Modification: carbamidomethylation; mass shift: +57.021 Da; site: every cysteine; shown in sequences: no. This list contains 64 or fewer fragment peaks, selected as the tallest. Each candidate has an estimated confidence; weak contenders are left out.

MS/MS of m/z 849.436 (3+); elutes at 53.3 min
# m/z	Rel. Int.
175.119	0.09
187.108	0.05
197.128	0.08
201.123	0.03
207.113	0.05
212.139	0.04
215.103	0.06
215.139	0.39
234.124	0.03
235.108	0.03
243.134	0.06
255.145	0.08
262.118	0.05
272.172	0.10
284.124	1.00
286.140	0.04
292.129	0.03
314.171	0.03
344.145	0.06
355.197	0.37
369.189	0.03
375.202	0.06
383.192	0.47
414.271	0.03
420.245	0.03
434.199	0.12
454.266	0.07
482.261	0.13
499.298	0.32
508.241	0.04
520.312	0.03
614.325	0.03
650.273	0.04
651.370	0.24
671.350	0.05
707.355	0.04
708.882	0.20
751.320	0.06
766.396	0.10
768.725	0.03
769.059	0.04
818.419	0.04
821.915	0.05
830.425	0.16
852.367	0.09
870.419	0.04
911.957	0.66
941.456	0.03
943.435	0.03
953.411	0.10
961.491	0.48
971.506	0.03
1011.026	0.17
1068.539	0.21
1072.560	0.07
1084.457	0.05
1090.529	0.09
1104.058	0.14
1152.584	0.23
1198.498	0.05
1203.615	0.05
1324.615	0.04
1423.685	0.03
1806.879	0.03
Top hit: EIPADVVYQDDLVTAFRDINPR - secure
Formula: C113H176N30O37
Matched intensity: 76%
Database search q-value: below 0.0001
Measured neutral mass: 2545.286 Da
Labelled peaks: y1 (175.119); int DV-CO (187.108); int VT (201.123); int DV (215.103); a2 (215.139); b2 (243.134); y2-NH3 (255.145); y2 (272.172); int PAD (284.124); int ADV (286.140); int YQ (292.129); int DVV (314.171); int DDL (344.145); y3-NH3 (369.189); int PADV (383.192); int PADVV (482.261); y4 (499.298); b5-H2O (508.241); y5 (614.325); y11^2+ (651.370); y12^2+ (708.882); y13^2+ (766.396); y20^3+ (768.725); y20^3+ 13C (769.059); y14-NH3^2+ (821.915); y14^2+ (830.425); y15^2+ (911.957); y16^2+ (961.491); y8-NH3 (971.506); y17^2+ (1011.026); y18^2+ (1068.539); y9-NH3 (1072.560); y19^2+ (1104.058); y20^2+ (1152.584)

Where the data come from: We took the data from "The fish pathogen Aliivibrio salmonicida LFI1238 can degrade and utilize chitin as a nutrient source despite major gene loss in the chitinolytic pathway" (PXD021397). The biological source of the sample is Aliivibrio salmonicida LFI1238. The sample: strain: LFI1238; medium: minimal medium with 1% beta-chitin as sole carbon source; time: mid-exponential phase. The peptides come from proteins digested with trypsin. Note that the data were acquired on Q Exactive with HCD fragmentation.